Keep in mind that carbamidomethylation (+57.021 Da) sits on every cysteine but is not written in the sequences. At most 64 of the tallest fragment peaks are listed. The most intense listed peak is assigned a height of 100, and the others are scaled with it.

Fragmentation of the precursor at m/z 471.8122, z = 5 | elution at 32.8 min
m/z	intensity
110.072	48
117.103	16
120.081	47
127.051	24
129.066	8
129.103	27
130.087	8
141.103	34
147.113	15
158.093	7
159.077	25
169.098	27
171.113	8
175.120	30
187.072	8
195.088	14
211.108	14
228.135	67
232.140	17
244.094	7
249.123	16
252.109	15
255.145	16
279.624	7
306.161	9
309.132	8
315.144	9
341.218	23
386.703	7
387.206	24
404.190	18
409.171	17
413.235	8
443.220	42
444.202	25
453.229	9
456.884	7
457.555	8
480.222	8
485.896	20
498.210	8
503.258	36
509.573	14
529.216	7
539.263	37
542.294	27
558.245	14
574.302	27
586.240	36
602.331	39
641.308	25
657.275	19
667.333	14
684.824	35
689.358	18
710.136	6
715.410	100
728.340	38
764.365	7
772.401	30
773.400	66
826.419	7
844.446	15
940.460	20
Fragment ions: 175.120 = y1 +R, 306.161 = y2 +M, 443.220 = y3 +H, 542.294 = y4 +V, 689.358 = y5 +F, 826.419 = y6 +H, 940.460 = y8 +GG, 539.263 = y9^2+ +H, 641.308 = y11^2+ +GF, 684.824 = y12^2+ +S, 456.884 = y12^3+, 728.340 = y13^2+ +S, 485.896 = y13^3+, 509.573 = y14^3+ +A, 252.109 = b3 +GGH, 309.132 = b4 +G, 529.216 = b6 +YG, 586.240 = b7 +G, 657.275 = b8 +A, 158.093 = y1-NH3, 558.245 = a7, 244.094 = int. AGD, 110.072 = immonium H, 120.081 = immonium F
Best hit: GGHGYGGAGDASSGFHGGHFVHMR
Estimated confidence: 99%
Modified residues: none | Elemental formula: C101H139N35O30S | Calculated monoisotopic mass: 2354.0148 Da | Error: +4.2 ppm | Bond coverage: 17 of 23 | Protein match: Heterogeneous nuclear ribonucleoprotein H3 (HNRNPH3, P31942) | Location: 177-200 | Protein's organism: Homo sapiens | Measured neutral mass: 2354.025 Da | Stretches of unproven order: G1-H3, Y5-G6, G9-D10, G14-F15

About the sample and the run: The sample was sourced from Homo sapiens. Which fragmentation method? HCD.